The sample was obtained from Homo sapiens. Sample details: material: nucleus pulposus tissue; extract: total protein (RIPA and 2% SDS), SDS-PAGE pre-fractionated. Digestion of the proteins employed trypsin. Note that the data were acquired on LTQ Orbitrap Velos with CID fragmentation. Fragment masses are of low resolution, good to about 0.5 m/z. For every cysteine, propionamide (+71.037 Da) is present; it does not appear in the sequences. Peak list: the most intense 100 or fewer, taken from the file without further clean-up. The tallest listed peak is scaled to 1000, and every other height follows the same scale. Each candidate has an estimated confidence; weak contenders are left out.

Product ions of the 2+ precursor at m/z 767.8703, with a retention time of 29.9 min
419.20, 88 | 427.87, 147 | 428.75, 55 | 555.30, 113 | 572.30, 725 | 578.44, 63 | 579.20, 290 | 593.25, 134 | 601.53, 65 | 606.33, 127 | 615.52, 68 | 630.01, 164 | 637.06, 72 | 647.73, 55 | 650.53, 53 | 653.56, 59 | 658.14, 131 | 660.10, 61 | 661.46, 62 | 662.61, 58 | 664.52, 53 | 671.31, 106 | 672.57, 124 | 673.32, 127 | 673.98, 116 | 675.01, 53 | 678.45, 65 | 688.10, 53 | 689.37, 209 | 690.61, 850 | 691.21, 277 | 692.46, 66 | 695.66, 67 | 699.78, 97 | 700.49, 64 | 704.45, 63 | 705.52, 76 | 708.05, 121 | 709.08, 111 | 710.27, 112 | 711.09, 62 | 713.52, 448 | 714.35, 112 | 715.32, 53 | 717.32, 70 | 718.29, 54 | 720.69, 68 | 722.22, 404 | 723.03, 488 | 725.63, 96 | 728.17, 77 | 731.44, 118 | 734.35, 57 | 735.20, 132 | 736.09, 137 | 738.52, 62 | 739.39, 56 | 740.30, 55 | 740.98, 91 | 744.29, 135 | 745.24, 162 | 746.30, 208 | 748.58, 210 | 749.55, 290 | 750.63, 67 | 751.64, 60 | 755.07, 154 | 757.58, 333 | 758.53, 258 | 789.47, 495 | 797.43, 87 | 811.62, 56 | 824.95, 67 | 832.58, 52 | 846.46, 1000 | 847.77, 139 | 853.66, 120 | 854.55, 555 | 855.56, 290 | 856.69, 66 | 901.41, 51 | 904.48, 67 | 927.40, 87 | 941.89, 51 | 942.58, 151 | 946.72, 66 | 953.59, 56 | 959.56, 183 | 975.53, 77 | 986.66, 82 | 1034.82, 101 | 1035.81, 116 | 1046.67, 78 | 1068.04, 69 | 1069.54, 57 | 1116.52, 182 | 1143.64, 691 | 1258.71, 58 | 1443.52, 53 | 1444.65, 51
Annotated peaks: y3 419.20, y4 593.25, y6 789.47, y7 846.46, y8 959.56, y9 1046.67, y10 1143.64, y10++ 572.30, b6 689.37, b7 746.30, b9 942.58, b10 1116.52, b6-H2O 671.31
First choice: DFEPSLGPVCPFR (confidence 99%)
Mods: only the fixed ones; Elemental formula: C70H103N17O20S; Precursor error: -1.7 ppm; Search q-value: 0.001; Protein match: Decorin (DCN, P07585); Location: 45-57; Measured neutral mass: 1533.726 Da; Order not shown by the fragments: D1-E3, P8-V9, P11-R13